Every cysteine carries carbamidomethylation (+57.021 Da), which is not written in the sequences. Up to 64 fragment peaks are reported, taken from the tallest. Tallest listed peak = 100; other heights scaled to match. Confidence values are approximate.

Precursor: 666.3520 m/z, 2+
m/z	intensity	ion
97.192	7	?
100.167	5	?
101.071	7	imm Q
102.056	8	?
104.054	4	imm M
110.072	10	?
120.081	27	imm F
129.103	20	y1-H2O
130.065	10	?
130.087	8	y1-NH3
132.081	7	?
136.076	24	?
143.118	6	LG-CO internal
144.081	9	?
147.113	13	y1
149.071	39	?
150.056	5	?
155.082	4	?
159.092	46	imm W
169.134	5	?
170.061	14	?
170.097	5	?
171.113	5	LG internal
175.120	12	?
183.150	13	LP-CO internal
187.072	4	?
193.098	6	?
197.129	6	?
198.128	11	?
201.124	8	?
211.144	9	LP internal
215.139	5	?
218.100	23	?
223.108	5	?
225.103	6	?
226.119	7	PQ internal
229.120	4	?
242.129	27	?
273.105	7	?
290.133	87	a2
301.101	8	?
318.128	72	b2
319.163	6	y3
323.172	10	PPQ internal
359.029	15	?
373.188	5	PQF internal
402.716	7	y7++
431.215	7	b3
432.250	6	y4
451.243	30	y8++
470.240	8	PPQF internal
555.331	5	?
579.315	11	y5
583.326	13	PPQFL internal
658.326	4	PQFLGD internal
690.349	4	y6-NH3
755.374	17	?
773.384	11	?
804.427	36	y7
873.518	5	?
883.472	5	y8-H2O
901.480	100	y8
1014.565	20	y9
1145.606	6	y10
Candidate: WMLPPQFLGDK - almost certain, 99%
Precursor error: +11.3 ppm
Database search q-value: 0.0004
Cleavage: one end was not made by the enzyme
Order taken from the database: P5-Q6, G9-D10

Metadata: Digestion protease: trypsin. Acquired on Q Exactive HF.